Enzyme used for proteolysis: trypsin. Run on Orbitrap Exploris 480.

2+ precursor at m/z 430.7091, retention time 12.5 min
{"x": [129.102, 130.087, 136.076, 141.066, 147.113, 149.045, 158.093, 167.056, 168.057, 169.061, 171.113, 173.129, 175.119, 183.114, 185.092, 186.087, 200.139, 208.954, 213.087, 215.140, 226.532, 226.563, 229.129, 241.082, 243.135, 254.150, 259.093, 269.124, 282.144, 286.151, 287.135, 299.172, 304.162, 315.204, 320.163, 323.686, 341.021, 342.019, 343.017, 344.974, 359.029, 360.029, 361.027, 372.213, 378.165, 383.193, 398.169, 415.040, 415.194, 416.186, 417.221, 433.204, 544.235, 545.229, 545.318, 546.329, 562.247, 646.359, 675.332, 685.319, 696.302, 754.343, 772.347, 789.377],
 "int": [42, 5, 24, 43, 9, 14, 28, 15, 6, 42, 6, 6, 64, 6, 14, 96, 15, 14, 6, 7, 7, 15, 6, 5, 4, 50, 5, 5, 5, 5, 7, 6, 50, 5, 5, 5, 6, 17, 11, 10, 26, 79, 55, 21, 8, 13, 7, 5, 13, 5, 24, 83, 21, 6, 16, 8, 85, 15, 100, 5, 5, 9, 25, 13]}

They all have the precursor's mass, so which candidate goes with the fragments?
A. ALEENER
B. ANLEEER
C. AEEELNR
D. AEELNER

It's B: ANLEEER. In terms of matched b and y ions, the counts are 3 for A, 8 for B, 2 for C and 3 for D.

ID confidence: 99%
Fragment annotation: {"158.093": "a(2)", "169.061": "b(2)-NH3", "175.119": "y(1)", "186.087": "b(2)", "215.140": "internal LE-CO", "241.082": "internal EE-H2O", "243.135": "internal LE", "259.093": "internal EE", "282.144": "b(3)-NH3", "286.151": "y(2)-H2O", "287.135": "y(2)-NH3", "299.172": "b(3)", "304.162": "y(2)", "415.194": "y(3)-H2O", "433.204": "y(3)", "544.235": "y(4)-H2O", "562.247": "y(4)", "675.332": "y(5)", "772.347": "y(6)-NH3", "789.377": "y(6)"}